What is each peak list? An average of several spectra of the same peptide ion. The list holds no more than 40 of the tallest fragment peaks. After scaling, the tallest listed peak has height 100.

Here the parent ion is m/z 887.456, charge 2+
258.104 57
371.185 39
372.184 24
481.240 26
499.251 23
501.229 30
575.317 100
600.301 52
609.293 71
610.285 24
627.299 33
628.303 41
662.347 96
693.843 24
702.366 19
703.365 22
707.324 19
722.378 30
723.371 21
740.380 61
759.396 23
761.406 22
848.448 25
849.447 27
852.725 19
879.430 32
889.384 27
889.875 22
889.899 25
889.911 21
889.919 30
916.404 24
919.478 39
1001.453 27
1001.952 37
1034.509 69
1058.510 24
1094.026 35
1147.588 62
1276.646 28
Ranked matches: {"EQIQQIDASVSPLMSK": "99%"}
PTMs: none
Theoretical neutral mass: 1772.8978 Da
Intensity explained: 61%
Bond coverage: 10 of 15
Stretches of unproven order: E1-Q2, P12-K16
Fragment ions:
258.104 57 b2
371.185 39 b3
372.184 24 ?
481.240 26 b4-H2O
499.251 23 b4
501.229 30 ?
575.317 100 y5
600.301 52 ?
609.293 71 b5-H2O
610.285 24 b5-NH3
627.299 33 b5
628.303 41 ?
662.347 96 y6
693.843 24 y13-NH3(2+)
702.366 19 y13(2+)
703.365 22 ?
707.324 19 ?
722.378 30 b6-H2O
723.371 21 b6-NH3
740.380 61 b6
759.396 23 ?
761.406 22 y7
848.448 25 y8
849.447 27 y8 isotope
852.725 19 ?
879.430 32 ?
889.384 27 ?
889.875 22 ?
889.899 25 ?
889.911 21 ?
889.919 30 ?
916.404 24 ?
919.478 39 y9
1001.453 27 ?
1001.952 37 ?
1034.509 69 y10
1058.510 24 ?
1094.026 35 ?
1147.588 62 y11
1276.646 28 ?

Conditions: In terms of species, the sample is from Zea mays. The spectra were recorded with CID fragmentation.